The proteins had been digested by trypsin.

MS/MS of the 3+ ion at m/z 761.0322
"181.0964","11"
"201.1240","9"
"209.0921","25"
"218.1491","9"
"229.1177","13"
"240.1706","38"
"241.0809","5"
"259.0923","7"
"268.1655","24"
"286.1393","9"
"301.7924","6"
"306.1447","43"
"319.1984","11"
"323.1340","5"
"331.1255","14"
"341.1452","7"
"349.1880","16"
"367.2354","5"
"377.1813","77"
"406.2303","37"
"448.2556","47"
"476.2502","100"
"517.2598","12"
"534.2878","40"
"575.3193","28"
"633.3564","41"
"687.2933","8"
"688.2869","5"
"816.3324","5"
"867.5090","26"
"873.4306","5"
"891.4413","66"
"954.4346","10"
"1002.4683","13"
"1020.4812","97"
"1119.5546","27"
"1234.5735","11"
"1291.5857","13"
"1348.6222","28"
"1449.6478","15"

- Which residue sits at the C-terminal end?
  Lysine (K)

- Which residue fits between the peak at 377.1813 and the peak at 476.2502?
  A residue mass of 99.0684, that of valine (V), matches the observed gap of 99.0689.

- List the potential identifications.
  #1 [-17.0265]-QPPAVVEGATGGDVEEEVQSTAK - confident, 99%

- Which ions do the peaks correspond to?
  181.0964 [a2], 201.1240 [y2-NH3], 209.0921 [b2], 218.1491 [y2], 229.1177 [int(VE)], 241.0809 [int(EE-H2O)], 259.0923 [int(EE)], 268.1655 [int(PAV)], 286.1393 [int(VEG)], 306.1447 [b3], 319.1984 [y3], 331.1255 [int(TGGD)], 349.1880 [a4], 367.2354 [int(PAVV)], 377.1813 [b4], 406.2303 [y4], 448.2556 [a5], 476.2502 [b5], 517.2598 [y5-NH3], 534.2878 [y5], 575.3193 [b6], 633.3564 [y6], 873.4306 [y8-H2O], 891.4413 [y8], 1002.4683 [y9-H2O], 1020.4812 [y9], 1119.5546 [y10], 1234.5735 [y11], 1348.6222 [y13]